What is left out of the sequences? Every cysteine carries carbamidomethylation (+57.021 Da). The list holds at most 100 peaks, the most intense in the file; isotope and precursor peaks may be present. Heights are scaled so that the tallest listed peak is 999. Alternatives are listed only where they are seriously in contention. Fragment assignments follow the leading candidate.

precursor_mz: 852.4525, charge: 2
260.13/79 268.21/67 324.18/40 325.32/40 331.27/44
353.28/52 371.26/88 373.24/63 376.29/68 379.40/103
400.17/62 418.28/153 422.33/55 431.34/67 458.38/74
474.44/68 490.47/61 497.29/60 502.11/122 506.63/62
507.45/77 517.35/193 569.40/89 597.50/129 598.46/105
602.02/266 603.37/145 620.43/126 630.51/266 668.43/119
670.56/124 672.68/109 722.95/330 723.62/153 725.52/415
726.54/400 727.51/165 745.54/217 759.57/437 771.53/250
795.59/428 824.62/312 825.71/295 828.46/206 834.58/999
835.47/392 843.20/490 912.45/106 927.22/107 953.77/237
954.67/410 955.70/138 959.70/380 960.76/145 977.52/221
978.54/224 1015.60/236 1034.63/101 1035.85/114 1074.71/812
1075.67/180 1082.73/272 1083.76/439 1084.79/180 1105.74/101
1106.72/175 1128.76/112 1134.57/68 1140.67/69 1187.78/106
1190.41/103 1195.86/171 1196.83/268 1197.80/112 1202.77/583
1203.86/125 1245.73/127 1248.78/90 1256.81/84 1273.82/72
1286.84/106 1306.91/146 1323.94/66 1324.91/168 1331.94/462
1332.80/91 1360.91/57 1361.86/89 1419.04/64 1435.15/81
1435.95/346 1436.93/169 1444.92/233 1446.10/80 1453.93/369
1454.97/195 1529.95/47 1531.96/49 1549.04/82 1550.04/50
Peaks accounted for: y3 = 331.27, y4 = 418.28, y5 = 517.35, y7 = 759.57, y9 = 959.70, y10 = 1074.71, y11 = 1202.77, y11++ = 602.02, y12 = 1331.94, y13 = 1444.92, y13++ = 722.95, b2 = 260.13, b3 = 373.24, b6 = 745.54, b10 = 1187.78, b11 = 1286.84, b14 = 1529.95, b7-H2O = 828.46, a4 = 474.44, y6 or b5 = 630.51, precursor-H2O++ = 843.20, y9 isotope = 960.76, y10 isotope = 1075.67, y11 isotope = 1203.86, y12 isotope = 1332.80, y13 isotope = 1446.10
Candidate: MQIEKDTVEIVSGVR
How sure: 99%
Mods: none
Molecular formula: C72H126N20O25S
Theoretical neutral mass: 1702.8924 Da
Precursor mass error: -1.1 ppm
Backbone bonds with an ion: 10 of 14
From protein: Chorismate synthase (aroC, A6QH17)
Protein's organism: Staphylococcus aureus
Order taken from the database: M1-Q2, T7-V8, E9-I10, G13-V14

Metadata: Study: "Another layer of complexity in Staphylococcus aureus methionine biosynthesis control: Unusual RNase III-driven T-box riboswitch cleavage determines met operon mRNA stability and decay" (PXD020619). Source organism: Staphylococcus aureus subsp. aureus str. Newman. Recorded for this sample: strain: Newman; material: cells; medium: chemically defined medium without methionine; treatment: methionine addition after methionine deprivation; dose: 10 mM methionine. Digested with trypsin. Expect fragment mass errors of up to 0.5 m/z.